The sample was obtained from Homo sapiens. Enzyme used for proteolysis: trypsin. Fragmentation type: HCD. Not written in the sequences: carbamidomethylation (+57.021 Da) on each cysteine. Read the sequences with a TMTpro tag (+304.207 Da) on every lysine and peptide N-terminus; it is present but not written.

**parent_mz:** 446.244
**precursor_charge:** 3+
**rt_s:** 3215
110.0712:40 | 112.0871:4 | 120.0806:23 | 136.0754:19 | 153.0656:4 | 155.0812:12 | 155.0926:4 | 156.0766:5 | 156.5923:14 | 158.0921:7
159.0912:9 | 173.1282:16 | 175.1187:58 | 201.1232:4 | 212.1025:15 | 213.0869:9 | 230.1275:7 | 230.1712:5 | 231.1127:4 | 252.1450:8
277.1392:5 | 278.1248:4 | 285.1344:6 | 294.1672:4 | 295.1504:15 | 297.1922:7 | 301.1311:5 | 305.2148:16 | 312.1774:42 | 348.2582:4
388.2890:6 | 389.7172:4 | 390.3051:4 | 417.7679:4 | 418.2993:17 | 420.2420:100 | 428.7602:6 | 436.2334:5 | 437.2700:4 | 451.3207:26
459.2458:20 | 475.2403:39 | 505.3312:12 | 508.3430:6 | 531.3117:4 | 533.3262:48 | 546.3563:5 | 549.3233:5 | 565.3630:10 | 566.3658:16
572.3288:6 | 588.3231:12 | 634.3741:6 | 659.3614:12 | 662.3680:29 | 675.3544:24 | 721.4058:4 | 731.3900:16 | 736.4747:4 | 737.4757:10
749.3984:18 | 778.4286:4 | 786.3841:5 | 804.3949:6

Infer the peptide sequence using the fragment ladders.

A precursor at m/z 446.244 with charge 3+ means a neutral mass of 1335.710 Da.

y series | from C-terminus | start H2O + H+ (19.018):
y1 175.1187: +156.1009 = R
y2 312.1774: +137.0587 = H
y3 475.2403: +163.0629 = Y
y4 588.3231: +113.0828 = L/I
Last y ion to MH+: 748.39 = a gap (residues unknown)

The b ions, taken from the N-terminus, build up from a proton (1.007):
b1 418.2993: +417.2920 = L/I with the terminal +304.21
b2 505.3312: +87.0319 = S
b3 634.3741: +129.0429 = E
b4 749.3984: +115.0243 = D

The spectrum is assigned to LSEDLYHR, calculated mass 1335.711 Da. The mass differences alone cannot distinguish L from I.

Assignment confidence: 0.99
Annotated peaks: imm(H) (110.0712); imm(R-17) (112.0871); imm(Y) (136.0754); y2^2 (156.5923); y1-17 (158.0921); y1 (175.1187); y2-18 (294.1672); y2-17 (295.1504); whole tag (305.2148); y2 (312.1774); a1 (390.3051); b1 (418.2993); y3 (475.2403); b2 (505.3312); y4 (588.3231); b3 (634.3741); a4 (721.4058); b4-18 (731.3900); b4 (749.3984)